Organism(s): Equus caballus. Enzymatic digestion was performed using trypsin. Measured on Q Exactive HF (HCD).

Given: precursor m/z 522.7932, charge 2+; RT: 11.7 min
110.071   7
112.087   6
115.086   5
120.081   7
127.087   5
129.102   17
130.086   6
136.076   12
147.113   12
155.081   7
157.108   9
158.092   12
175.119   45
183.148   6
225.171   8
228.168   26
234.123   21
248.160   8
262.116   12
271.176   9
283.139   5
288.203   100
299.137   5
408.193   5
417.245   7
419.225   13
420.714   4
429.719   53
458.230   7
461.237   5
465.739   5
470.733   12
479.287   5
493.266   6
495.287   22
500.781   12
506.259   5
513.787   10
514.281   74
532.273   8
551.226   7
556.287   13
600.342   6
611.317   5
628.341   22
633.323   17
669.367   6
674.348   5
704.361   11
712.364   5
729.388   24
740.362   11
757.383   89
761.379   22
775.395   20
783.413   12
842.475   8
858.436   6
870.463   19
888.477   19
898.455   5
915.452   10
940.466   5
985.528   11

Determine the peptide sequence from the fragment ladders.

The precursor's neutral mass is 1043.572 Da, given m/z 522.7932 and charge 2+.

y ions, from the C-terminus, starting at water plus a proton (19.018):
y1 175.119: +156.101 = R
y2 288.203: +113.084 = L/I
y3 417.245: +129.042 = E
y5 674.348: +257.103 = a gap that may be A + W, or C(+57.02) + P, or E + Q (this step gives no order)
y6 775.395: +101.047 = T
y7 888.477: +113.082 = L/I
Step from the last y ion to MH+: 156.10 = R

We read the b series from the N-terminus, starting from a proton (1.007):
b(n) 628.341: +627.334 = a stretch of undetermined residues
b(n) 757.383: +129.042 = E
b(n) 870.463: +113.080 = L/I
From the final b ion to the full peptide (MH+, water subtracted): 156.11 = R

Putting the steps together: RLT<gap 257.103>ELR. This is not a full sequence. L = Leu or Ile.

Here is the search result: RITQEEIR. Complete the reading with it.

257.103 Da is QE, whose residues add up to 257.101.
Whole peptide: calculated 1043.572 Da, measured 1043.572.

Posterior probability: 99%
Peak annotations: 175.119 [y(1)], 288.203 [y(2)], 417.245 [y(3)], 674.348 [y(5)], 775.395 [y(6)], 888.477 [y(7)], 628.341 [b(5)], 757.383 [b(6)], 870.463 [b(7)], 157.108 [y(1)-H2O], 158.092 [y(1)-NH3], 271.176 [y(2)-NH3], 611.317 [b(5)-NH3], 740.362 [b(6)-NH3], 600.342 [a(5)], 729.388 [a(6)], 842.475 [a(7)], 513.787 [precursor-H2O^2], 514.281 [precursor-NH3^2], 112.087 [Imm-R-NH3]